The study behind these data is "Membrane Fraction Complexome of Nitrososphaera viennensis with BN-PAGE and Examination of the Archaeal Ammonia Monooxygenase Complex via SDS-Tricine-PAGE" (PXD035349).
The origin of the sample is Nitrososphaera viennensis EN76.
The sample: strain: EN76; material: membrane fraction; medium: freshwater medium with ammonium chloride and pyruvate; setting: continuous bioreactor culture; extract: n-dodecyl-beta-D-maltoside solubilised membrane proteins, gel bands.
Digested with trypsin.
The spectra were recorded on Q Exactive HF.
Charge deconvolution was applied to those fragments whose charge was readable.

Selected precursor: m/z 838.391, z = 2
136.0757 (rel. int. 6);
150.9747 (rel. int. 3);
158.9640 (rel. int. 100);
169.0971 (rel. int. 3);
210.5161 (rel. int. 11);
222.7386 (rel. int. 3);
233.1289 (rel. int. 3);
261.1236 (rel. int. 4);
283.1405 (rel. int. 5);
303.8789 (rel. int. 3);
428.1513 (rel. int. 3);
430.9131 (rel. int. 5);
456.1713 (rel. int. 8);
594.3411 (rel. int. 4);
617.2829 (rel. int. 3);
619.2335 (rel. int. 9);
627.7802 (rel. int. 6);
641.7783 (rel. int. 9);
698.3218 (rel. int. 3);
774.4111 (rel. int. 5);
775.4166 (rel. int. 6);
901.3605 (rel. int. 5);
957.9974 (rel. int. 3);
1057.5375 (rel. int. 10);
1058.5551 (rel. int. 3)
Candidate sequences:
1) YPADGDPGQPFHLVY | fairly high
Calculated monoisotopic mass: 1674.7678 Da
Matched intensity: 32%
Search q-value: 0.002
Measured neutral mass: 1674.767 Da
Termini: one end was not made by the enzyme
Stretches of unproven order: Y1-P2, A3-D6, P7-Q9, P10-H12, V14-Y15
Peaks accounted for:
136.0757 (rel. int. 6) = Imm-Y;
150.9747 (rel. int. 3) = ?;
158.9640 (rel. int. 100) = ?;
169.0971 (rel. int. 3) = ?;
210.5161 (rel. int. 11) = ?;
222.7386 (rel. int. 3) = ?;
233.1289 (rel. int. 3) = a2+;
261.1236 (rel. int. 4) = b2+;
283.1405 (rel. int. 5) = internal PGQ;
303.8789 (rel. int. 3) = ?;
428.1513 (rel. int. 3) = ?;
430.9131 (rel. int. 5) = ?;
456.1713 (rel. int. 8) = internal PADGD;
594.3411 (rel. int. 4) = internal PFHLV;
617.2829 (rel. int. 3) = ?;
619.2335 (rel. int. 9) = b6+;
627.7802 (rel. int. 6) = ?;
641.7783 (rel. int. 9) = b12++;
698.3218 (rel. int. 3) = b13++;
774.4111 (rel. int. 5) = ?;
775.4166 (rel. int. 6) = y6+;
901.3605 (rel. int. 5) = b9+;
957.9974 (rel. int. 3) = ?;
1057.5375 (rel. int. 10) = y9+;
1058.5551 (rel. int. 3) = ?